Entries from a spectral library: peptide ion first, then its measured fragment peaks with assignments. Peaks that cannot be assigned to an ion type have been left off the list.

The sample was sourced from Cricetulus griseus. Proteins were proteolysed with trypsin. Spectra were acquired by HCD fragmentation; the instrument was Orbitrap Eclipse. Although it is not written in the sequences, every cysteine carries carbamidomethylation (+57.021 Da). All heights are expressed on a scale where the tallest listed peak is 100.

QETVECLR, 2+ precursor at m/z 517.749
• 133.0427 = 10 = immonium C(cam)
• 158.0910 = 11 = y1-17
• 175.1186 = 61 = y1
• 230.1122 = 58 = a2
• 240.0961 = 18 = b2-18
• 241.0815 = 17 = b2-17
• 258.1068 = 10 = b2
• 288.2021 = 74 = y2
• 341.1436 = 26 = b3-18
• 448.2323 = 27 = y3
• 508.7435 = 100 = parent-18(2+)
• 559.2617 = 10 = y4-18
• 577.2739 = 71 = y4
• 676.3405 = 30 = y5
• 777.3888 = 65 = y6
• 906.4345 = 9 = y7
Match probability: 99%